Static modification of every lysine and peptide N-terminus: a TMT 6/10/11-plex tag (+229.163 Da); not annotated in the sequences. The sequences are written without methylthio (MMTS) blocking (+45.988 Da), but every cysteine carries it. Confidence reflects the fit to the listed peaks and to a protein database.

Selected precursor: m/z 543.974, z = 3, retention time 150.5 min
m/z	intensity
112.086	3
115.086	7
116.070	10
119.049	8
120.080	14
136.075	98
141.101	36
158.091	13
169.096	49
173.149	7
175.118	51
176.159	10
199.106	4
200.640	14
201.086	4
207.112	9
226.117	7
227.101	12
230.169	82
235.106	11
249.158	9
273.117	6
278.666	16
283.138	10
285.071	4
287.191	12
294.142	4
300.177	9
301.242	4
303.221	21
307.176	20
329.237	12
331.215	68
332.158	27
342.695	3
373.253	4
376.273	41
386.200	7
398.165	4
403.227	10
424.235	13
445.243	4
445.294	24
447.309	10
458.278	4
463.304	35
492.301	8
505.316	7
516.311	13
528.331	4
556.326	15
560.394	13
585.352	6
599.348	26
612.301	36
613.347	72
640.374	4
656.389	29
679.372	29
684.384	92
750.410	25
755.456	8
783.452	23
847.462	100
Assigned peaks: 175.12 y_1; 403.23 y_3; 516.31 y_4; 679.37 y_5; 750.41 y_6; 847.46 y_7; 424.24 y_7 2+; 331.22 b_1; 556.33 b_3; 613.35 b_4; 684.38 b_5; 783.45 b_6; 158.09 y_1-NH3; 273.12 y_2-NH3; 386.20 y_3-NH3; 303.22 a_1; 528.33 a_3; 585.35 a_4; 656.39 a_5; 755.46 a_6; 141.10 int(PA-CO); 169.10 int(PA); 207.11 int(AY-CO); 226.12 int(PQ); 235.11 int(AY); 283.14 int(PQG); 332.16 int(PAY); 445.24 int(PAYL); 112.09 imm(R-NH3); 136.08 imm(Y); 230.17 intact tag
Rank 1: TPQGAVPAYLLDR (confident, 99%)
PTMs: only the fixed ones
Molecular formula: C71[13C]4H121N18[15N]O21
Theoretical neutral mass: 1628.9089 Da
Share of listed intensity explained: 70%
Bond coverage: 10 of 12
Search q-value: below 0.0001
Measured neutral mass: 1628.900 Da

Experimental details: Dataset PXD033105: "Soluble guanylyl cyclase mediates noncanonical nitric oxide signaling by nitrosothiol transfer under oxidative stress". Organisms in this study: Mus musculus and Rattus norvegicus. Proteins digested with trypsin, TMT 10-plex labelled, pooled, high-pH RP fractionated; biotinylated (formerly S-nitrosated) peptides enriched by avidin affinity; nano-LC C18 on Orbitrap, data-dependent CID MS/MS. Enzyme: trypsin. Spectra from Q Exactive HF.